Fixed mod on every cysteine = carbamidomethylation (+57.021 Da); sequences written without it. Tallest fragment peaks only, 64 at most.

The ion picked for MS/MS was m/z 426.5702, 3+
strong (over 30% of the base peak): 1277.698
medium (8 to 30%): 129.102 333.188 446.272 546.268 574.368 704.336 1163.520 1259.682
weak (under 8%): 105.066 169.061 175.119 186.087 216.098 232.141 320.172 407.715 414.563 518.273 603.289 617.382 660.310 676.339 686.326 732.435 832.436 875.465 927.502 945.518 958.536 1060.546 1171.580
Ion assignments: y1 (175.119); y2 (232.141); b2 (320.172); y3 (333.188); b7-H2O(2+) (407.715); y4 (446.272); a4 (518.273); b4 (546.268); y5 (574.368); b5 (603.289); a6 (676.339); b6-H2O (686.326); b6 (704.336); y7 (732.435); b7 (832.436); b8-H2O (927.502); b8 (945.518); y9 (958.536); parent (1277.698)
Sequence: RYPEGTKLTGR 99%
Formula: C55H92N18O17 | Calculated mass: 1276.6888 Da | Backbone bonds with an ion: 8 of 10 | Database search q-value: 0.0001 | Protein: Small ribosomal subunit protein bS1 (rpsA, P0AG69) | Organism: Escherichia coli | Observed mass: 1276.689 Da | Order taken from the database: R1-Y2, P3-E4

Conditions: The analysed material came from Escherichia coli. Recorded for this sample: strain: chi1488 (minicell-producing); material: minicells (cell poles); extract: anti-GFP pull-down of MS2-GFP-bound RNA, on-bead tryptic digest. The enzyme used for digestion was trypsin. Instrument | Q Exactive Plus. Note that fragments of known charge are reported as if singly charged.